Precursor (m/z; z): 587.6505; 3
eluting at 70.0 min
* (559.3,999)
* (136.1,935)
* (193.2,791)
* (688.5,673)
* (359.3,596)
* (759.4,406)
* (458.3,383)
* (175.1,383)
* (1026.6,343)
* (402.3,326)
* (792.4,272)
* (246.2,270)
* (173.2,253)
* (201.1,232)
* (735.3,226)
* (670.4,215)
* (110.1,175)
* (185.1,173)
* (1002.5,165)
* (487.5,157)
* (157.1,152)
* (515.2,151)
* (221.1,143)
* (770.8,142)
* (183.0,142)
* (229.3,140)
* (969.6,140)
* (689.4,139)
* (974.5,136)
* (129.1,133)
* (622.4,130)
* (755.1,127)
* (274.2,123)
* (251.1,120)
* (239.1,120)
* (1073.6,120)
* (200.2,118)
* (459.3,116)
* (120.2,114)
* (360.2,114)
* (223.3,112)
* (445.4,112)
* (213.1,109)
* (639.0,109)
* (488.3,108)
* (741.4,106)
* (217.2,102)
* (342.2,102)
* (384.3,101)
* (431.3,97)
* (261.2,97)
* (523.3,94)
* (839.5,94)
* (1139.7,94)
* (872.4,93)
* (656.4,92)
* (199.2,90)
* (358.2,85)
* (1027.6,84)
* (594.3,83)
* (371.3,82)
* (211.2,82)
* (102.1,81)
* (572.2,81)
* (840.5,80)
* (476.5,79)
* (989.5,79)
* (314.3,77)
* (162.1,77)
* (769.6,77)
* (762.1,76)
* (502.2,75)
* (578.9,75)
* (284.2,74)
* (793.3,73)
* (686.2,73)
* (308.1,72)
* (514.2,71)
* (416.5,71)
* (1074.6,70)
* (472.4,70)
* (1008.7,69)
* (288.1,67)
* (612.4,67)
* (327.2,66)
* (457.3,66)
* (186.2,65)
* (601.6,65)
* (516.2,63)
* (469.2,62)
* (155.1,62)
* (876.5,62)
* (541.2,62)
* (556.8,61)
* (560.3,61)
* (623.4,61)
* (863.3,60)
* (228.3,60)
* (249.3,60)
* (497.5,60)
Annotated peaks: 559.3 (y5) | 136.1 (Imm-Y) | 193.2 (a2) | 688.5 (y6) | 359.3 (y3) | 759.4 (y7) | 458.3 (y4) | 175.1 (y1) | 1026.6 (y10) | 792.4 (b7) | 246.2 (y2) | 735.3 (b6) | 670.4 (y6-H2O) | 110.1 (Imm-H) | 1002.5 (b9) | 157.1 (y1-H2O) | 221.1 (b2) | 770.8 (y14 2+) | 969.6 (y9) | 622.4 (b5) | 1073.6 (b10) | 459.3 (y4 M+1) | 360.2 (y3 M+1) | 445.4 (b8 2+) | 639.0 (y12 2+) | 741.4 (y7-H2O) | 342.2 (y3-NH3) | 1139.7 (y11) | 1027.6 (y10 M+1) | 594.3 (a5) | 762.1 (y14-H2O 2+) | 793.3 (b7 M+1) | 1074.6 (b10 M+1) | 541.2 (y5-H2O) | 560.3 (y5 M+1) | 623.4 (b5 M+1)
Proposed peptide: GYYTHIGPLAETVIAR 99%
PTMs: none; Elemental formula: C81H125N21O23; Calculated mass: 1759.9257 Da; Mass error: +2.2 ppm; Cleavages seen: 13 of 15; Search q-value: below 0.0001; Protein match: Putative GCN5-related N-acetyltransferase (SPN3US_0104, G5DEJ7); Order taken from the database: G1-Y2, Y3-T4

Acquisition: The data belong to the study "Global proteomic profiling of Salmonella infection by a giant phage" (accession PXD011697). Species sampled: Salmonella phage SPN3US. For digestion, trypsin was used. For these measurements the instrument was Orbitrap Fusion Lumos. Fragments were measured at unit resolution, so match them within 0.5 m/z.